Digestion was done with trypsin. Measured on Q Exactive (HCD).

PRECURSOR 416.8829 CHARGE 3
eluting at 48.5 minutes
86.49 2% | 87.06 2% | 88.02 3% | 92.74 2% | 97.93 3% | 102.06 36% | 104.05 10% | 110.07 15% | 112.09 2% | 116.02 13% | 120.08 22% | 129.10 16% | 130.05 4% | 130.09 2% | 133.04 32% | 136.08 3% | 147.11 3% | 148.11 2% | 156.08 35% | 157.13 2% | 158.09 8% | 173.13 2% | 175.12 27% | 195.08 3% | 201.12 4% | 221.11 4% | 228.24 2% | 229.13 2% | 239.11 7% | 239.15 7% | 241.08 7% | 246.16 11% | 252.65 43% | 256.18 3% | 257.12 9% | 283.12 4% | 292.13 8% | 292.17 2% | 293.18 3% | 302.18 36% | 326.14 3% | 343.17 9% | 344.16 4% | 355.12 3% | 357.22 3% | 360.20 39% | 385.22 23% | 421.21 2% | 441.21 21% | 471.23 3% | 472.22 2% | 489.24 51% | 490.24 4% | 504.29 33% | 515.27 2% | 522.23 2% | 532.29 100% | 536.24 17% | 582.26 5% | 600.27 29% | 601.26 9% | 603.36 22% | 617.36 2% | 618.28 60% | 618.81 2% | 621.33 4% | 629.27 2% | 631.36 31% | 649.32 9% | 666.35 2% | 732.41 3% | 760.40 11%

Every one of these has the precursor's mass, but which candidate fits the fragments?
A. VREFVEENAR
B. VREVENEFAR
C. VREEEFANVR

A, sequence VREFVEENAR. A count of matched b and y ions gives 10 for A, 4 for B and 3 for C.

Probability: 0.99
Ion assignments: 532.29 [b4], 618.28 [y5], 489.24 [y4], 360.20 [y3], 102.06 [imm. E], 504.29 [a4], 631.36 [b5], 600.27 [y5-H2O], 175.12 [y1], 385.22 [b3], 120.08 [imm. F], 603.36 [a5], 760.40 [b6], 246.16 [y2], 343.17 [y3-NH3], 158.09 [y1-NH3], 239.15 [b2-NH3], 471.23 [y4-H2O], 357.22 [a3], 256.18 [b2], 732.41 [a6], 87.06 [imm. N], 472.22 [y4-NH3], 229.13 [y2-NH3], 112.09 [imm. R-NH3]